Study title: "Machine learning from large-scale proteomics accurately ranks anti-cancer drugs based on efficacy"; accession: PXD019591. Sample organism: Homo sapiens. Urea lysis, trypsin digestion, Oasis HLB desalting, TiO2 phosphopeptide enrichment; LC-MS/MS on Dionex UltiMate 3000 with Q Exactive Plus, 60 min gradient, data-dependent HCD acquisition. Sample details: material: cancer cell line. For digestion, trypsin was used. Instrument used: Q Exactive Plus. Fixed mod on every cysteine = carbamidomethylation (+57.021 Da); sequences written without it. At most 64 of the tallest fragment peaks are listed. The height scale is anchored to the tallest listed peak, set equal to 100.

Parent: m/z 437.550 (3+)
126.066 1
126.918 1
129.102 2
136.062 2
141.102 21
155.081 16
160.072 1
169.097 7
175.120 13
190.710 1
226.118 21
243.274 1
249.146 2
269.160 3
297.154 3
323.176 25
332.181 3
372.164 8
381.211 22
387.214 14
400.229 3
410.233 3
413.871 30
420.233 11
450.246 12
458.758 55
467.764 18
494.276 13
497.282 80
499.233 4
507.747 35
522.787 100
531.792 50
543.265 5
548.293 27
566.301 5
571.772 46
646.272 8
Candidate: APGAPPRS(+79.97)PPQR [99%]
Molecular formula: C53H88N19O18P; Precursor neutral mass: 1309.628 Da
Interpreted peaks: 141.102 a2; 155.081 internal-PG; 169.097 b2; 175.120 y1; 226.118 b3; 249.146 y4^2+; 269.160 a4; 297.154 b4; 400.229 y3; 410.233 y7-H3PO4^2+; 413.871 y11^3+; 458.758 y8-H3PO4^2+; 494.276 y9-H3PO4^2+; 497.282 y4; 499.233 y8-NH3^2+; 507.747 y8^2+; 522.787 y10-H3PO4^2+; 543.265 y9^2+; 566.301 y5-H3PO4; 571.772 y10^2+; 646.272 y5-H2O